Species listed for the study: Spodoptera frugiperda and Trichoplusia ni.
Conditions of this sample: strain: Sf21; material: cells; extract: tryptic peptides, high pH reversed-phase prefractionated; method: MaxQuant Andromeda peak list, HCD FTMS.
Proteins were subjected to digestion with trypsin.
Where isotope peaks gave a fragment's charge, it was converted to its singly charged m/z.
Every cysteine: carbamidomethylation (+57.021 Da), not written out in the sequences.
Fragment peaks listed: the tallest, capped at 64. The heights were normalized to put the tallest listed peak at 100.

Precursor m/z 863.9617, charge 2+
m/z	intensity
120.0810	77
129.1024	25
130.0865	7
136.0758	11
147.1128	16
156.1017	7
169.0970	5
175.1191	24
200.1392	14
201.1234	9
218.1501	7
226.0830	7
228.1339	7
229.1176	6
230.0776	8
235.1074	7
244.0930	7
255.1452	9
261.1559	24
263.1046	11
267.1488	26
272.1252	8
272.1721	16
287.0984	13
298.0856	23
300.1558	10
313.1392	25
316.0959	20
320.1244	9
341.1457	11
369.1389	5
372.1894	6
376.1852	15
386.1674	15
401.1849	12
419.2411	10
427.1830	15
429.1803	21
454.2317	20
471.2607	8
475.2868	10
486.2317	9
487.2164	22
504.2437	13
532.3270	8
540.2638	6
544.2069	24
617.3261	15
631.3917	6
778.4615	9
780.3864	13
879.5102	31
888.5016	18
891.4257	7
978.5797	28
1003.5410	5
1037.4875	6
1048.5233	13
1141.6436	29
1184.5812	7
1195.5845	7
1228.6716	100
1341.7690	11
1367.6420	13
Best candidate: VGDNISYVTFVLFPR (99%)
Elemental formula: C82H123N19O22 | Monoisotopic mass: 1725.9090 Da | Mass error: -0.1 ppm | Share of listed intensity explained: 48% | Bonds covered: 12 of 14 | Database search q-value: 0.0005 | Neutral mass: 1725.909 Da | Order taken from the database: V1-D3
Ions assigned:
  1228.6716 y10+
  120.0810 immonium F
  879.5102 y7+
  1141.6436 y9+
  978.5797 y8+
  129.1024 a2+
  175.1191 y1+
  272.1721 y2+
  386.1674 b4+
  200.1392 internal-NI-CO
  287.0984 internal-GDN
  1341.7690 y11+
  136.0758 immonium Y
  419.2411 y3+
  778.4615 y6+
  201.1234 internal-IS
  255.1452 y2-NH3+
  272.1252 b3+
  230.0776 internal-DN
  532.3270 y4+
  228.1339 internal-NI
  631.3917 y5+
  369.1389 b4-NH3+